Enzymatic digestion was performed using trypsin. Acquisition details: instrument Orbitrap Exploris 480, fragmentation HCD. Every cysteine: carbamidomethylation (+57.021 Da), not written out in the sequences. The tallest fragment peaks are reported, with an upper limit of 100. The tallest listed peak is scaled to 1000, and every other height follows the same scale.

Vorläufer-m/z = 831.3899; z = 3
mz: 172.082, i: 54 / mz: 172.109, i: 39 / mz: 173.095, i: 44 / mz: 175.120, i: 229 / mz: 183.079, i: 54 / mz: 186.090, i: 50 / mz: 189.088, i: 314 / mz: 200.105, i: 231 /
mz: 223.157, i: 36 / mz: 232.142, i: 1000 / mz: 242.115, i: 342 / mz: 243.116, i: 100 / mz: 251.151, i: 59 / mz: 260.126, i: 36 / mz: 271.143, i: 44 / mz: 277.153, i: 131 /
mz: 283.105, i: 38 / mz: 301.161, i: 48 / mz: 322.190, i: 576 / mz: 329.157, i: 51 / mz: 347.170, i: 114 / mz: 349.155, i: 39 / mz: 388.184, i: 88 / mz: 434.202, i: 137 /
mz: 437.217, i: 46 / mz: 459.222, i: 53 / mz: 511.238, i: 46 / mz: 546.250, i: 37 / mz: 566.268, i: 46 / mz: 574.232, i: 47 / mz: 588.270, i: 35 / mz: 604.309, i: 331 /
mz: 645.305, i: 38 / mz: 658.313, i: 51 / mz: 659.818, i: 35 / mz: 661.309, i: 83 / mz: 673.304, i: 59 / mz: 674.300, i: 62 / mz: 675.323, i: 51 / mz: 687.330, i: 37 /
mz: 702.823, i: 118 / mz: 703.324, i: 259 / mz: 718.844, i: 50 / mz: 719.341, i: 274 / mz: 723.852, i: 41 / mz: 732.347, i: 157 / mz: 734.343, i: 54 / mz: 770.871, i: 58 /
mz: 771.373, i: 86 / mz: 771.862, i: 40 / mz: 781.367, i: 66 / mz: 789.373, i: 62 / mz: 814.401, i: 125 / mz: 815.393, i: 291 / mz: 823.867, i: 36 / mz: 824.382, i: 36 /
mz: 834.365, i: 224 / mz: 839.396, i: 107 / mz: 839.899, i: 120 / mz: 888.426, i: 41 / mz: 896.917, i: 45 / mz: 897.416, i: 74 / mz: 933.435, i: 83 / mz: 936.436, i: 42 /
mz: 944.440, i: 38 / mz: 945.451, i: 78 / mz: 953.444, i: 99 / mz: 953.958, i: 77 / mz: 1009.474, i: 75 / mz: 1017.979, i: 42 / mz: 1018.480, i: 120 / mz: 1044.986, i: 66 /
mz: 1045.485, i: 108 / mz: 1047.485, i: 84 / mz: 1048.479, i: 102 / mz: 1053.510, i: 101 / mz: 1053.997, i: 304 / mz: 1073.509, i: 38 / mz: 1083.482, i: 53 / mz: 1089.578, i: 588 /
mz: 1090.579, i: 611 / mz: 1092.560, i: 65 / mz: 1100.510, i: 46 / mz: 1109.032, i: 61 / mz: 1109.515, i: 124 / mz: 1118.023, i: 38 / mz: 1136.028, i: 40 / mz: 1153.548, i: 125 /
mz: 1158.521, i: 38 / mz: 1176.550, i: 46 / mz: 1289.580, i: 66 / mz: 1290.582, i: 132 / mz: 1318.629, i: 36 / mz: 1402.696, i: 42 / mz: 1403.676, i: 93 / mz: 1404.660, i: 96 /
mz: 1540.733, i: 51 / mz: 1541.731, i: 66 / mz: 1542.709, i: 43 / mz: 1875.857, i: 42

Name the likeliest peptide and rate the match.
STAQAELDHHLNQNVDDGISN[+0.9840]GR
Match confidence: 99%

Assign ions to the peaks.
175.120: y1 +R
232.142: y2 +G
347.170: y3 +N[+0.9840]
434.202: y4 +S
604.309: y6 +GI
719.341: y7 +D
834.365: y8 +D
933.435: y9 +V
1047.485: y10 +N
1289.580: y12 +NQ
189.088: b2 +ST
260.126: b3 +A
388.184: b4 +Q
459.222: b5 +A
588.270: b6 +E
953.444: b9 +LDH
1073.509: b20²⁺
329.157: y3-H2O
1158.521: y11-NH3
944.440: y17-NH3²⁺
242.115: b3-H2O
1541.731: b14-H2O
1542.709: b14-NH3
771.862: b14-NH3²⁺
271.143: int AQA

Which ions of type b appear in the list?
b2, b3, b4, b5, b6, b9 and b20.

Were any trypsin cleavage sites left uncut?
Zero.

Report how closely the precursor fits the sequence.
That is an error of +6.2 ppm, since the calculated m/z is 831.3847.